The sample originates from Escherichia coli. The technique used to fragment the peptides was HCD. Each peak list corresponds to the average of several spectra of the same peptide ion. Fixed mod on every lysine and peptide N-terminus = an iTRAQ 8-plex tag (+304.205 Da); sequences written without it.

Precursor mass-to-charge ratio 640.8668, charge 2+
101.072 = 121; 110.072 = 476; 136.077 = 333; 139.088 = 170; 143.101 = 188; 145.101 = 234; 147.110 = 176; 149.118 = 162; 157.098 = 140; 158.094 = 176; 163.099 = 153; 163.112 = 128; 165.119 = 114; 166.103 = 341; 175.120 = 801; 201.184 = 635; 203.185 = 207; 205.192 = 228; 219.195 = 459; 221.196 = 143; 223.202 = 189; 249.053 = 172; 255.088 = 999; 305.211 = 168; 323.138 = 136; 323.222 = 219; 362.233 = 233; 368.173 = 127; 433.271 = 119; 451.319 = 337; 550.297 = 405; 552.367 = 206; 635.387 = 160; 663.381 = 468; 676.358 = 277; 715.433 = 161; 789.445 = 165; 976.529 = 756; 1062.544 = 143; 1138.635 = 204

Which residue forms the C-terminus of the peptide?
Residue: arginine (R).

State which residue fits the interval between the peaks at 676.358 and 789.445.
The spacing comes out at 113.087. That corresponds to leucine or isoleucine (L/I), residue mass 113.084.

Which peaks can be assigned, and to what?
* 175.120 = y1
* 362.233 = b1
* 433.271 = b2
* 676.358 = b4
* 789.445 = b5
* 158.094 = y1-17
* 305.211 = intact tag

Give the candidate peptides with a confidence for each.
GAENIFLGR
Confidence: 0.99

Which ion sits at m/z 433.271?
The peak at m/z 433.271 comes from b2, that is, the first 2 residues (GA), charge 1+.

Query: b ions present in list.
b1, b2, b4 and b5.

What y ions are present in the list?
y1.

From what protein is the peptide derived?
PTS system mannitol-specific EIICBA component (mtlA, P00550), residues 497 to 505.